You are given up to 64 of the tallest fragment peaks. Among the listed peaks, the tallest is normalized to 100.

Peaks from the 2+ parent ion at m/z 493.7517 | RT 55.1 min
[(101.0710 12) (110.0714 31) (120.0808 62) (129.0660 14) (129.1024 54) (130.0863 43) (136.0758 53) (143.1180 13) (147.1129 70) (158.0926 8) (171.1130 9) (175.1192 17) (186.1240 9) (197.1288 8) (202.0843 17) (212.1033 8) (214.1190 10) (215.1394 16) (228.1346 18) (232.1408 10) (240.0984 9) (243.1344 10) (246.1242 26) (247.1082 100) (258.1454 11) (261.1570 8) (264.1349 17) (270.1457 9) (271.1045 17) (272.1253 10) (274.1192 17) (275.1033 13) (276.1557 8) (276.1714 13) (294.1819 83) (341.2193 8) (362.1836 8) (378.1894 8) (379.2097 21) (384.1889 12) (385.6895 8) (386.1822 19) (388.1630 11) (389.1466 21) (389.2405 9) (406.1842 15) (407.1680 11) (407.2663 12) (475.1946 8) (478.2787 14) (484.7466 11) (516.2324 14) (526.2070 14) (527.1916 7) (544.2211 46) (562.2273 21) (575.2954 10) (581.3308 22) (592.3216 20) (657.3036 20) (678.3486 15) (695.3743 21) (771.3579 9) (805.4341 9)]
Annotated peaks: 147.1129 y1, 294.1819 y2, 407.2663 y3, 581.3308 y5, 695.3743 y6, 129.1024 y1-H2O, 130.0863 y1-NH3, 276.1714 y2-H2O, 678.3486 y6-NH3, 274.1192 b2-H2O, 275.1033 b2-NH3, 388.1630 b3-H2O, 389.1466 b3-NH3, 475.1946 b4-H2O, 562.2273 b5-H2O, 101.0710 a1, 264.1349 a2, 484.7466 prec-H2O(2+), 202.0843 int NS, 120.0808 imm. F, 136.0758 imm. Y
Assignment: QYNSSIFK (confidence 0.99)
Formula: C45H67N11O14
Mass error: +2.0 ppm
Intensity explained: 47%
Bond coverage: 5 of 7
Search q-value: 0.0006
Source protein: Uncharacterized protein (HMPREF0397_0518, D5RBD3)
Location: 104-111
Species: Fusobacterium nucleatum
Looks chimeric with: QTGHHLNVNVFGR, charge 3, m/z 493.59; its peaks: 175.1192 y1, 232.1408 y2, 379.2097 y3, 478.2787 y4, 592.3216 y5, 805.4341 y7

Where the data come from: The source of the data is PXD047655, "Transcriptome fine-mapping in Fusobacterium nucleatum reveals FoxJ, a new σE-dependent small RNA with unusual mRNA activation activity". Species of origin: Fusobacterium nucleatum subsp. nucleatum ATCC 23726. Experimental condition: strain: ATCC 23726; material: cells; genome: NZ_CP028109.1. The protease here was trypsin. Tandem mass spectra were obtained on Orbitrap Fusion by means of HCD fragmentation.